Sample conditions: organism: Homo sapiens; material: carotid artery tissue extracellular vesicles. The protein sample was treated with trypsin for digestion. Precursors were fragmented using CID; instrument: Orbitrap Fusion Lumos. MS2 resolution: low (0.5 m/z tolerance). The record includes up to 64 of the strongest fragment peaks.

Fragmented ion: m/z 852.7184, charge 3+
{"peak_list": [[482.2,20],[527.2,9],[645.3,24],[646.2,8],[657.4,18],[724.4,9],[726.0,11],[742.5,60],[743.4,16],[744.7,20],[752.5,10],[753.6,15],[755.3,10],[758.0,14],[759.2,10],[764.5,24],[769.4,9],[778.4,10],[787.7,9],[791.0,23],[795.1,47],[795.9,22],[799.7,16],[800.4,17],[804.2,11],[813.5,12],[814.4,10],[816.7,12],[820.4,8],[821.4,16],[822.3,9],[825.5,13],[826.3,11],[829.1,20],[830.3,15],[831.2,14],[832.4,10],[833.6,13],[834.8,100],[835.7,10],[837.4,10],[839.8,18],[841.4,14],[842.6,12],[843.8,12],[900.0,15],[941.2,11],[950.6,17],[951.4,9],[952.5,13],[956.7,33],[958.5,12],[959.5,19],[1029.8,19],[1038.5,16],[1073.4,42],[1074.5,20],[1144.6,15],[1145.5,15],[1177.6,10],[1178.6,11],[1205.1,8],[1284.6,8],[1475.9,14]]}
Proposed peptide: GSIHDFPGFDPNQDAEALYTAM(diox)K
Confidence: 85%
Competing matches: other (15%)
Chemical formula: C112H162N28O39S
Monoisotopic mass: 2555.1275 Da
Precursor error: +2.3 ppm
Matched intensity: 33%
Backbone bonds with an ion: 8 of 22
Source protein: Annexin A6 (ANXA6, P08133)
Residues: 12-34
Taxon: Homo sapiens
Neutral mass: 2555.133 Da
Residues whose order the peaks leave open: G1-F6, P7-D10, P11-N12, A15-A17, T20-K23
Peak identities: [(482.2, "y4"), (645.3, "y5"), (646.2, "y5 13C"), (657.4, "b6"), (742.5, "y13^2+"), (764.5, "b14^2+"), (791.0, "b15-H2O^2+ or y14-H2O^2+"), (799.7, "y14^2+ or b15^2+"), (900.0, "b17^2+"), (950.6, "y17^2+"), (956.7, "b18^2+"), (958.5, "y8 or b9"), (1073.4, "b10"), (1074.5, "b10 13C"), (1144.6, "y10"), (1284.6, "b12")]